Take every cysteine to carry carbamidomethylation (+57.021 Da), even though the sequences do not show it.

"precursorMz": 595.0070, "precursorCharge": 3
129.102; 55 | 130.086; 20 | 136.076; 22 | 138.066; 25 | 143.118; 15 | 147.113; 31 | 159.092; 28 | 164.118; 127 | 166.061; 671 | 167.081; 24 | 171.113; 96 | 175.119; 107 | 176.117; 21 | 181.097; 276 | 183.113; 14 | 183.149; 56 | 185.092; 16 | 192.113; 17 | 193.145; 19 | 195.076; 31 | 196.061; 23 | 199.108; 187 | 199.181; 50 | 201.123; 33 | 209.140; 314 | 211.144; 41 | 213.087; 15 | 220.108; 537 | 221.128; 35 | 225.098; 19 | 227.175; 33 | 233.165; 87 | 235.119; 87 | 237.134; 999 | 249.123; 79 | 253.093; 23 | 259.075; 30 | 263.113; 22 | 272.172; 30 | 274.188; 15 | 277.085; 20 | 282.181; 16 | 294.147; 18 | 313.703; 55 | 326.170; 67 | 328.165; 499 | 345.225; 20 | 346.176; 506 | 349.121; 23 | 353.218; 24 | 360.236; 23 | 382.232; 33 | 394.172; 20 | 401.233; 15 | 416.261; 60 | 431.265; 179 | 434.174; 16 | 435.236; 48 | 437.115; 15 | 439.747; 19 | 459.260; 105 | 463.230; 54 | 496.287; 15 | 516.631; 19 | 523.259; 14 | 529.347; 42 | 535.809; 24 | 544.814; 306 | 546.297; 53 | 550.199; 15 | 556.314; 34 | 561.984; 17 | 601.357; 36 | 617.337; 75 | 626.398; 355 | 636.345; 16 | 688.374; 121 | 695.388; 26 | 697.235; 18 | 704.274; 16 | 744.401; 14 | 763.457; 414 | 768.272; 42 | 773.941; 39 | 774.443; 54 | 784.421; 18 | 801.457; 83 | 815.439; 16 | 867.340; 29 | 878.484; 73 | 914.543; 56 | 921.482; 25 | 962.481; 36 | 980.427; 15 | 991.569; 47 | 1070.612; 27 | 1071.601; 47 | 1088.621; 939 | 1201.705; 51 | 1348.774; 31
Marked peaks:
| m/z | ion |
|---|---|
| 175.119 | y1 +R |
| 274.188 | y2 +V |
| 345.225 | y3 +A |
| 416.261 | y4 +A |
| 529.347 | y5 +L |
| 626.398 | y6 +P |
| 313.703 | y6^2 |
| 763.457 | y7 +H |
| 382.232 | y7^2 |
| 878.484 | y8 +D |
| 439.747 | y8^2 |
| 991.569 | y9 +L |
| 496.287 | y9^2 |
| 1088.621 | y10 +P |
| 544.814 | y10^2 |
| 1201.705 | y11 +I |
| 601.357 | y11^2 |
| 1348.774 | y12 +F |
| 773.941 | y14^2 +PT |
| 561.984 | y15^3 +H |
| 237.134 | b2 +VH |
| 435.236 | b4 +PT |
| 695.388 | b6 +FI |
| 1070.612 | y10-18 |
| 1071.601 | y10-17 |
| 535.809 | y10-18^2 |
| 209.140 | a2 |
| 143.118 | AV-28 internal |
| 171.113 | AV internal |
| 181.097 | PT-18 internal |
| 183.149 | IP-28 internal |
| 199.108 | PT internal |
| 211.144 | IP internal |
| 221.128 | TF-28 internal |
| 225.098 | DH-28 internal |
| 235.119 | HP internal |
| 249.123 | TF internal |
| 253.093 | DH internal |
| 282.181 | PLA internal |
| 326.170 | PLD internal |
| 328.165 | PTF-18 internal |
| 346.176 | PTF internal |
| 353.218 | PLAA internal |
| 459.260 | PTFI internal |
| 463.230 | PLDH internal |
| 556.314 | PTFIP internal |
| 774.443 | y14^2 M+1 |
Proposed peptide: VHPTFIPLDHPLAAVR - almost certain
PTMs: none
Elemental formula: C84H131N23O20
Theoretical neutral mass: 1781.9941 Da
Precursor error: +2.9 ppm
Matched intensity: 68%
Cleavages seen: 14 of 15
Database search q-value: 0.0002
Taxon: Acetivibrio thermocellus

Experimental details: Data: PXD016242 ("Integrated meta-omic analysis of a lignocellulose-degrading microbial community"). Cells separated from substrate by centrifugation, bead-beating lysis, SDS-PAGE with each lane cut into 16 slices, in-gel trypsin digestion, C18 desalting; nanoLC-MS/MS on Q Exactive, 90 min gradient, data-dependent top-10, label-free quantification. Sample conditions: organism: SEM1b microbial consortium (Ruminiclostridium thermocellum, Coprothermobacter proteolyticus, Methanothermobacter thermautotrophicus and others); material: cells from culture; medium: spruce cellulose medium; time: 23 h. Protein digestion was performed with trypsin. The instrument was Q Exactive, and the fragmentation method was HCD.